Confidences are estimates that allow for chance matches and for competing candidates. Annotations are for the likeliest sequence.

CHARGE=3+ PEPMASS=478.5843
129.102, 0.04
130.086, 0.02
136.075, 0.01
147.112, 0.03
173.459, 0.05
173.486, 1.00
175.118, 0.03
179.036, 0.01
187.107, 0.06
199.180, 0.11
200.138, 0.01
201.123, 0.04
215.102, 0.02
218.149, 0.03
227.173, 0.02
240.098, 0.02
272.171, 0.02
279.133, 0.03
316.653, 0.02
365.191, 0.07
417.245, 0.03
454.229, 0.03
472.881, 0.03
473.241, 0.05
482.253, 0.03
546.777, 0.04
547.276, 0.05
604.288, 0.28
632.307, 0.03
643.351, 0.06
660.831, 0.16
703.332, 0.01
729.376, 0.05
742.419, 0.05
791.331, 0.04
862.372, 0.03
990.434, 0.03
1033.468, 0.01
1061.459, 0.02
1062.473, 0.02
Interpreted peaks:
129.102 y1-H2O
130.086 y1-NH3
147.112 y1
199.180 a2
200.138 y2-H2O
201.123 y2-NH3
218.149 y2
227.173 b2
417.245 y4
473.241 y8-H2O 2+
482.253 y8 2+
546.777 y9 2+
547.276 y9 2+ isotope
604.288 y10 2+
660.831 y11 2+
Possible identities: {"LLDEFRQDAQAK": "high"}
Elemental formula: C62H100N18O21
Precursor mass error: +0.0 ppm
Explained intensity: 35%
Measured neutral mass: 1432.731 Da
Order not fixed by the main ion series: F5-D8, A9-Q10

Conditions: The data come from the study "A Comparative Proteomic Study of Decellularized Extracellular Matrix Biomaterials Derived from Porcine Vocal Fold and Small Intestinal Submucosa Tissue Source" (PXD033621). The material is from Sus scrofa. The sample: material: small intestinal submucosa; treatment: decellularized (commercial). The peptides come from proteins digested with trypsin. Note that the instrument was Orbitrap Fusion.